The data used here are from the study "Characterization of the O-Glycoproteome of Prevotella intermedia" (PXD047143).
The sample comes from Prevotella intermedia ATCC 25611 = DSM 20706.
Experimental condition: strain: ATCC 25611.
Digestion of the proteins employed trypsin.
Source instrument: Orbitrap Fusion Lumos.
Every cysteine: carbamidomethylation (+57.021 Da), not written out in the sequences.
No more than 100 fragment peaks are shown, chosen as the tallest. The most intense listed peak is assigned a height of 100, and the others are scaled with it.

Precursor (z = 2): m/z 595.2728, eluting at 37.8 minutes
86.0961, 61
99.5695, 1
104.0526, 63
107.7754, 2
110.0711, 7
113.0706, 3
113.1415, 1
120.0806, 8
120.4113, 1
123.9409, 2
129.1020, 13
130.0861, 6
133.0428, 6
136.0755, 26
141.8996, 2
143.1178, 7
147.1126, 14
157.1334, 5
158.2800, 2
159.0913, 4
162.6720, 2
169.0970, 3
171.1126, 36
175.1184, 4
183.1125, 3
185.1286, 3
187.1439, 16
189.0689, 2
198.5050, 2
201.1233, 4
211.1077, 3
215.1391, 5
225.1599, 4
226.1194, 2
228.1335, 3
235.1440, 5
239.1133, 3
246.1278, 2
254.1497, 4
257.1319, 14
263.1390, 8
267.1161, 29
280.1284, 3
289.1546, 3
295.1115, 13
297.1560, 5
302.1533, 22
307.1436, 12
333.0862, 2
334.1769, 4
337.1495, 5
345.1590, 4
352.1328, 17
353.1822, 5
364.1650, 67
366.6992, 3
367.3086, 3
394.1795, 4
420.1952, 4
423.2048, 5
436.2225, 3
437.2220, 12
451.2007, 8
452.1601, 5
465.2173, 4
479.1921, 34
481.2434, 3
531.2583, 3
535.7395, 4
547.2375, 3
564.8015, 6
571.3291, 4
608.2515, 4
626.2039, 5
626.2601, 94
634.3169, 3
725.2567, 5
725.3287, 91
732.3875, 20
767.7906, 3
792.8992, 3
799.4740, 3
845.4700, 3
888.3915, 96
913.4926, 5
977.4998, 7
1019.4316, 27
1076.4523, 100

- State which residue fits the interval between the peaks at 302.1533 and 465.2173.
  The separation is 163.0640, consistent with tyrosine (Y) at residue mass 163.0633.

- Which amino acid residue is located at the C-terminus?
  Lysine, written K.

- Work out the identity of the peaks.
  147.1126 → y1
307.1436 → y2
364.1650 → y3
479.1921 → y4
626.2601 → y5
725.3287 → y6
888.3915 → y7
1019.4316 → y8
1076.4523 → y9
171.1126 → b2
302.1533 → b3
465.2173 → b4
129.1020 → y1-H2O
130.0861 → y1-NH3
608.2515 → y5-H2O
143.1178 → a2
437.2220 → a4
189.0689 → int GM
235.1440 → int YV-CO
263.1390 → int YV
267.1161 → int MY-CO
295.1115 → int MY
333.0862 → int DGC
352.1328 → int GMY
394.1795 → int MYV
451.2007 → int GMYV
86.0961 → immonium L/I
104.0526 → immonium M
120.0806 → immonium F
133.0428 → immonium C(cam)
136.0755 → immonium Y

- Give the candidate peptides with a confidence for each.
  IGMYVFDGCK - very high, 99%

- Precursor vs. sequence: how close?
  Taking 595.2727 as the calculated m/z, the error equals +0.2 ppm.